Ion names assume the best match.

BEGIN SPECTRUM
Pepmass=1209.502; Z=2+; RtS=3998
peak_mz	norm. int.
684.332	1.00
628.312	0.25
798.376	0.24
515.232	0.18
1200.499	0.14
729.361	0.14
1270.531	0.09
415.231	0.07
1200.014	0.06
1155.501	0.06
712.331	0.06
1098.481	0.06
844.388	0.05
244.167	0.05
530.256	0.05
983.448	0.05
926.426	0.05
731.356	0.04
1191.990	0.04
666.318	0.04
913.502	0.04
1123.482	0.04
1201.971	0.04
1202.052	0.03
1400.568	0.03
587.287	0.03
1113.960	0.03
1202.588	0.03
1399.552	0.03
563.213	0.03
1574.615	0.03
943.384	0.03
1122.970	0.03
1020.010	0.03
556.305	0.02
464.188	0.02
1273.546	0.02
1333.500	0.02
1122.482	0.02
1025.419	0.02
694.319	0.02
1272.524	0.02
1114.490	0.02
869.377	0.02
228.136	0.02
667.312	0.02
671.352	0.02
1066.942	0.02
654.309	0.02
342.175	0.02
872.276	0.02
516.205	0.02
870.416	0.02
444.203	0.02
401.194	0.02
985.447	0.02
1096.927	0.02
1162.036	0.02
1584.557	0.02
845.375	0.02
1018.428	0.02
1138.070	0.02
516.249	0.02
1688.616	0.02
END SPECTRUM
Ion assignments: 244.167 is y2, 415.231 is y4, 530.256 is y5, 587.287 is y6, 684.332 is y7, 798.376 is y8, 926.426 is y10, 983.448 is y11, 1098.481 is y12, 1155.501 is y13, 1270.531 is y14, 1399.552 is y15, 1688.616 is y17, 1122.482 is y22^2+, 845.375 is b7, 666.318 is y7-H2O, 667.312 is y7-NH3, 943.384 is y19-NH3^2+, 1113.960 is y22-NH3^2+, 712.331 is b6-H2O, 1200.499 is p-H2O^2+, 228.136 is int LN, 342.175 is int LNN
Possible sequences:
1. (carb)-MLNNLTDC(pam)EDGDGGANPGDGNPK [highly likely]
Modified residues: carbamylation on the N-terminus and propionamide on C8
Elemental formula: C94H148N30O41S2
Theoretical neutral mass: 2416.9860 Da
Matched intensity: 58%
Backbone bonds with an ion: 15 of 22
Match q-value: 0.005
Order taken from the database: L2-T6, G14-A15, G20-N21, P22-K23

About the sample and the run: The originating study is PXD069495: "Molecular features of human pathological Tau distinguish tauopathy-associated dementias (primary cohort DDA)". The biological material was derived from Homo sapiens. Sample conditions: material: cerebral cortex; clinical group: chronic traumatic encephalopathy; extract: sarkosyl-insoluble fraction. The sample was digested using trypsin. Note that the instrument was timsTOF Pro.